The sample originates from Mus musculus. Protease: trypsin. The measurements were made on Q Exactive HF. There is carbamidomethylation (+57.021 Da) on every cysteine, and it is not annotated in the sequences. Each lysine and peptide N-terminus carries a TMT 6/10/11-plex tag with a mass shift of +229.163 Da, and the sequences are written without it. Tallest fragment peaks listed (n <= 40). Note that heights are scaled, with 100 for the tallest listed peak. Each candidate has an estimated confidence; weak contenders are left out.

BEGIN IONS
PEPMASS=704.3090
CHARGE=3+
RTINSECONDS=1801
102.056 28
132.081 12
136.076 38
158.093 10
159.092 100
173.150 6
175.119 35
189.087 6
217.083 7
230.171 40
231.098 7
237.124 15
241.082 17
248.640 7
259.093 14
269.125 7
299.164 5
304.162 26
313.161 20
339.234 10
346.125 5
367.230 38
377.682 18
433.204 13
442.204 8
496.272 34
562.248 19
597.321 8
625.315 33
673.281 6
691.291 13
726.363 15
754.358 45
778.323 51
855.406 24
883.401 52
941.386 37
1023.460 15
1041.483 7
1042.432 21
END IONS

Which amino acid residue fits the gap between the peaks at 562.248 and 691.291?
Here the gap is 129.043, a match for glutamate (E) with its residue mass of 129.043.

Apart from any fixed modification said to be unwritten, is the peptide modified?
No.

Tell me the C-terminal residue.
R, that is, arginine.

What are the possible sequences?
HEEEEWTYSEEEER
Conf.: firm, 99%
Other possibilities: none

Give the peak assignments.
102.056 [imm. E]; 136.076 [imm. Y]; 158.093 [y1-NH3]; 159.092 [imm. W]; 175.119 [y1]; 189.087 [internal-SE-CO]; 217.083 [internal-SE]; 230.171 [intact tag]; 231.098 [internal-EE-CO]; 241.082 [internal-EE-H2O]; 248.640 [b2++]; 259.093 [internal-EE]; 304.162 [y2]; 313.161 [b3++]; 339.234 [a1]; 346.125 [internal-SEE]; 367.230 [b1]; 377.682 [b4++]; 433.204 [y3]; 442.204 [b5++]; 496.272 [b2]; 562.248 [y4]; 597.321 [a3]; 625.315 [b3]; 673.281 [y5-H2O]; 691.291 [y5]; 726.363 [a4]; 754.358 [b4]; 778.323 [y6]; 855.406 [a5]; 883.401 [b5]; 941.386 [y7]; 1042.432 [y8]

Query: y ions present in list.
y1, y2, y3, y4, y5, y6, y7 and y8.

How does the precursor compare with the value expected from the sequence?
From the calculated m/z, 704.3061, an error of +4.1 ppm follows.

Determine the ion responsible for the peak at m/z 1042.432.
The peak at m/z 1042.432 belongs to y8, i.e. the last 8 residues (TYSEEEER), charge 1+.

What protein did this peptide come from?
Titin (Ttn, A2ASS6), residues 10369 to 10382.